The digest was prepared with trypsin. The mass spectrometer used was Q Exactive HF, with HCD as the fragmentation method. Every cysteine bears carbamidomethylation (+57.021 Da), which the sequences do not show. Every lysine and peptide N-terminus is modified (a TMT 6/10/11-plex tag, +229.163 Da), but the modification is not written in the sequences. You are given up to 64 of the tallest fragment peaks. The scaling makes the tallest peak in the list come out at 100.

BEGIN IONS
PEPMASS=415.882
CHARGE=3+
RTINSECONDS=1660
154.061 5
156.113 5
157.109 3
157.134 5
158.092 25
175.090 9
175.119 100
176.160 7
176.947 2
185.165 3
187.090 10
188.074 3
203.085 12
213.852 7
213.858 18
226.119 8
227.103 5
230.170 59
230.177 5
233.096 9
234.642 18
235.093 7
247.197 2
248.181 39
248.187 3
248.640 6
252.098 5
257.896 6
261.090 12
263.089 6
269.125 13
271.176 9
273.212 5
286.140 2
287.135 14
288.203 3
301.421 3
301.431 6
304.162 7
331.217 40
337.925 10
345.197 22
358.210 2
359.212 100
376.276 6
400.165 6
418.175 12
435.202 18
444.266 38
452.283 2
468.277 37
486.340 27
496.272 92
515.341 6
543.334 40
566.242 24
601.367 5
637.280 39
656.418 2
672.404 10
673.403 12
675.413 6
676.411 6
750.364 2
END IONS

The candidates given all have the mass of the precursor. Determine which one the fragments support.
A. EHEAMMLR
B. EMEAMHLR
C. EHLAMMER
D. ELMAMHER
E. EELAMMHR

The answer is C. The counts of b and y ions that match are 6 for A, 3 for B, 9 for C, 3 for D and 2 for E.

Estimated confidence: almost certain
What each peak is: 157.109 y1-H2O; 158.092 y1-NH3; 175.090 internal AM-CO; 175.119 y1; 203.085 internal AM; 230.170 cleaved tag; 233.096 internal ME-CO; 235.093 internal MM-CO; 248.640 b2(2+); 261.090 internal ME; 263.089 internal MM; 287.135 y2-NH3; 304.162 y2; 331.217 a1; 359.212 b1; 418.175 y3-NH3; 435.202 y3; 468.277 a2; 496.272 b2; 566.242 y4; 637.280 y5; 750.364 y6